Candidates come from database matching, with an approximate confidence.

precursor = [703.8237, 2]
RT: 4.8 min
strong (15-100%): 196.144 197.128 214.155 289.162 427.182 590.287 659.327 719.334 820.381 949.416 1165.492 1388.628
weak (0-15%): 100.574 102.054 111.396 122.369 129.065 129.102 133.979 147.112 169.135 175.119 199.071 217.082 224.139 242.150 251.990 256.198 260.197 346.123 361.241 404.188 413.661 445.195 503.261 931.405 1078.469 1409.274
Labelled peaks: 175.119 y1; 289.162 y2; 404.188 y3; 503.261 y4; 590.287 y5; 719.334 y6; 820.381 y7; 949.416 y8; 1078.469 y9; 1165.492 y10; 242.150 b2; 931.405 y8-H2O; 224.139 b2-H2O; 214.155 a2; 199.071 int SE-H2O; 217.082 int SE; 346.123 int SEE; 102.054 imm. E
Suggested sequence: QISEETESVDNR 99%
Theoretical neutral mass: 1405.6321 Da; Bond coverage: 10 of 11; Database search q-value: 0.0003; Order not shown by the fragments: Q1-I2

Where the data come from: Protein digestion was performed with trypsin. Spectrometer: Orbitrap Fusion Lumos.